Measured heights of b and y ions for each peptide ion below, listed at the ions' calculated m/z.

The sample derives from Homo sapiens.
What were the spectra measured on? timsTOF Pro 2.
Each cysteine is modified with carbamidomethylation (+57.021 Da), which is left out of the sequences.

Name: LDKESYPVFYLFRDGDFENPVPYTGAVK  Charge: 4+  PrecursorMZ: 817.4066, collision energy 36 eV
368.205, 28 "y7^2";
417.206, 16 "b7^2";
466.266, 14 "y9^2";
466.740, 16 "b8^2";
475.287, 14 "y5";
486.256, 4 "b4";
523.287, 12 "y10^2";
540.274, 19 "b9^2";
573.288, 12 "b5";
621.806, 18 "b10^2";
638.351, 19 "y6";
678.348, 11 "b11^2";
735.404, 100 "y7";
736.351, 11 "b6";
829.932, 10 "b13^2";
833.404, 8 "b7";
834.472, 12 "y8";
887.446, 11 "b14^2";
931.525, 16 "y9";
932.472, 13 "b8";
956.465, 9 "y17^2";
973.470, 12 "b16^2";
1045.568, 5 "y10";
1047.004, 14 "b17^2";
1079.541, 8 "b9";
1094.539, 12 "y19^2";
1111.526, 18 "b18^2";
1168.073, 4 "y20^2";
1168.547, 31 "b19^2";
1266.608, 12 "b21^2"

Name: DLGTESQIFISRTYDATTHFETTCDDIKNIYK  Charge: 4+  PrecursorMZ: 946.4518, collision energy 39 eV
229.118, 52 "b2";
310.176, 39 "y2";
387.187, 100 "b4";
516.230, 35 "b5";
603.262, 42 "b6";
674.349, 55 "b12^2";
724.873, 32 "b13^2";
731.321, 32 "b7";
844.405, 42 "b8";
892.420, 41 "y14^2";
893.509, 38 "y7";
942.943, 70 "y15^2";
991.473, 19 "b9";
1069.013, 37 "b19^2";
1086.499, 48 "y18^2";
1104.557, 44 "b10";
1168.031, 18 "y19^2";
1168.567, 27 "y9";
1308.117, 49 "b23^2";
1370.662, 29 "y11";
1499.705, 21 "y12"

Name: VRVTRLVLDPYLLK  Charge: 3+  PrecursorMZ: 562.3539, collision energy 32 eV
260.197, 16 "y2";
355.245, 14 "b3";
373.281, 12 "y3";
412.777, 18 "b7^2";
469.319, 23 "b8^2";
526.832, 100 "b9^2";
575.359, 30 "b10^2";
633.397, 17 "y5";
656.890, 51 "b11^2";
665.908, 17 "y11^2";
713.432, 87 "b12^2";
715.443, 9 "y12^2";
748.424, 7 "y6";
769.974, 45 "b13^2";
861.508, 9 "y7";
960.576, 12 "y8";
1052.657, 9 "b9"

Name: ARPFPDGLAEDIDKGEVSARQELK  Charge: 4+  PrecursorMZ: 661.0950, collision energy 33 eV
228.146, 13 "b2";
260.197, 8 "y2";
285.163, 8 "b5^2";
342.677, 24 "b6^2";
371.188, 24 "b7^2";
372.722, 21 "y6^2";
416.238, 19 "y7^2";
427.730, 32 "b8^2";
463.248, 29 "b9^2";
465.772, 16 "y8^2";
472.267, 49 "b4";
527.769, 23 "b10^2";
530.293, 15 "y9^2";
558.804, 21 "y10^2";
585.283, 11 "b11^2";
622.852, 20 "y11^2";
641.825, 17 "b12^2";
673.399, 7 "y5";
680.365, 42 "y12^2";
684.346, 45 "b6";
699.338, 8 "b13^2";
736.907, 29 "y13^2";
741.368, 100 "b7";
744.436, 10 "y6";
763.386, 9 "b14^2";
794.420, 55 "y14^2";
831.468, 25 "y7";
854.452, 52 "b8";
856.418, 10 "b16^2";
858.942, 59 "y15^2";
894.460, 60 "y16^2";
905.952, 9 "b17^2";
925.489, 22 "b9";
930.537, 7 "y8";
951.002, 15 "y17^2";
979.513, 12 "y18^2";
1037.027, 11 "y19^2";
1054.532, 8 "b10";
1059.579, 11 "y9";
1085.553, 11 "y20^2";
1116.601, 9 "y10";
1169.559, 6 "b11";
1191.588, 4 "b22^2";
1244.696, 8 "y11";
1282.643, 6 "b12";
1359.723, 7 "y12";
1397.670, 13 "b13";
1472.807, 2 "y13";
1587.834, 6 "y14"

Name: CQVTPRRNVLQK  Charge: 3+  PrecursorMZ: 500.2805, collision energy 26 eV
275.171, 30 "y2";
505.815, 51 "y8^2";
506.759, 33 "b8^2";
556.293, 34 "b9^2";
556.338, 47 "y9^2";
601.367, 35 "y5";
605.873, 100 "y10^2";
612.835, 16 "b10^2";
669.902, 38 "y11^2";
676.864, 59 "b11^2"

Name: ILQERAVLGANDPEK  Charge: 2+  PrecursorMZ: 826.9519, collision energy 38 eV
373.208, 100 "y3";
484.277, 72 "b4";
602.278, 56 "y5";
640.378, 42 "b5";
730.337, 20 "y7";
810.483, 37 "b7";
942.489, 59 "y9";
1280.696, 16 "b12"

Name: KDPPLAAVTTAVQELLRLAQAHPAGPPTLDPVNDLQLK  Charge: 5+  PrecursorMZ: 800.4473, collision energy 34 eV
244.129, 7 "b2";
463.769, 100 "y8^2";
501.340, 10 "y4";
521.282, 54 "y9^2";
551.319, 5 "b5";
616.366, 25 "y5";
622.356, 19 "b6";
693.393, 41 "b7";
730.409, 44 "y6";
829.478, 54 "y7";
926.531, 32 "y8";
1041.557, 48 "y9";
1154.642, 28 "y10";
1232.687, 27 "y23^2"

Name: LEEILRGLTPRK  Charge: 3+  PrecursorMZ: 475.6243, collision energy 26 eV
243.134, 11 "b2";
372.177, 5 "b3";
400.267, 6 "y3";
414.264, 8 "y7^2";
470.806, 11 "y8^2";
485.261, 8 "b4";
501.314, 7 "y4";
513.303, 8 "b9^2";
527.348, 25 "y9^2";
591.870, 100 "y10^2";
614.398, 8 "y5";
656.391, 51 "y11^2";
671.420, 19 "y6";
811.467, 7 "b7";
827.521, 5 "y7"

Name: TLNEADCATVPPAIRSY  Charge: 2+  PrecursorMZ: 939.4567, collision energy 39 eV
425.214, 7 "y3";
458.225, 13 "b4";
529.262, 13 "b5";
538.298, 8 "y4";
644.289, 7 "b6";
706.388, 9 "y6";
803.441, 100 "y7";
804.319, 6 "b7";
875.356, 8 "b8";
902.509, 10 "y8";
976.404, 6 "b9";
1003.557, 8 "y9";
1074.594, 6 "y10";
1075.472, 10 "b10";
1234.625, 14 "y11";
1349.652, 8 "y12";
1420.689, 7 "y13";
1549.732, 5 "y14"

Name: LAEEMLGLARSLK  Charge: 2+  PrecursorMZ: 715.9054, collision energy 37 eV
260.197, 53 "y2";
443.214, 49 "b4";
574.254, 68 "b5";
574.367, 47 "y5";
687.338, 48 "b6";
687.451, 85 "y6";
744.360, 29 "b7";
744.473, 27 "y7";
857.444, 39 "b8";
857.557, 27 "y8";
988.597, 34 "y9";
1084.582, 100 "b10";
1117.640, 49 "y10";
1171.614, 46 "b11";
1246.682, 30 "y11";
1317.719, 13 "y12"

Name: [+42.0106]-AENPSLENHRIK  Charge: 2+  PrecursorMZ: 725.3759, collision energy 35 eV
243.098, 53 "b2";
357.140, 100 "b3";
553.357, 58 "y4";
667.400, 67 "y5";
796.442, 42 "y6";
909.526, 40 "y7";
1093.611, 63 "y9";
1190.555, 47 "b10";
1207.654, 81 "y10"